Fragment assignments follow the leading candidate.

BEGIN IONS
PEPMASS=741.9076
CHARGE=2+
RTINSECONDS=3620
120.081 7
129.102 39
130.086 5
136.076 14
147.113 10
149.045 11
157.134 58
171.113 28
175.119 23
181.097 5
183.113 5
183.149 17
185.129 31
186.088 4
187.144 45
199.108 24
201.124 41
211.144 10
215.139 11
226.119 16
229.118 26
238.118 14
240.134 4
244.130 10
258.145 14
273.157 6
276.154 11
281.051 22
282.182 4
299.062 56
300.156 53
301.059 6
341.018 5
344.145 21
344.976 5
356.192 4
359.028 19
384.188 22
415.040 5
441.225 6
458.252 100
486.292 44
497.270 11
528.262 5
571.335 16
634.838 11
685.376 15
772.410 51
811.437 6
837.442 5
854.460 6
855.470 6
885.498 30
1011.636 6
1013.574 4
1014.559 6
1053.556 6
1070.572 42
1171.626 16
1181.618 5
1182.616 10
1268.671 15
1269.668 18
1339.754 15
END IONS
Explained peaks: 175.119 [y1 +R] | 458.252 [y3 +PW] | 571.335 [y4 +I] | 685.376 [y5 +N] | 772.410 [y6 +S] | 885.498 [y7 +L] | 1070.572 [y9 +GQ] | 1171.626 [y10 +T] | 1268.671 [y11 +P] | 634.838 [y11^2] | 215.139 [b2 +TL] | 441.225 [y3-17] | 1053.556 [y9-17] | 187.144 [a2] | 384.188 [internal-PTGQ] | 497.270 [internal-PTGQL] | 1269.668 [y11 M+1]
Peptide candidates:
1. TLPTGQLSNIPWR	0.99
PTMs: none; Theoretical neutral mass: 1481.7991 Da; Intensity explained: 38%; Cleavages seen: 9 of 12; Protein: AP-3 complex subunit mu-1 (AP3M1, Q9Y2T2); Taxon: Homo sapiens

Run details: Species sampled: Homo sapiens. Fragmentation used: HCD.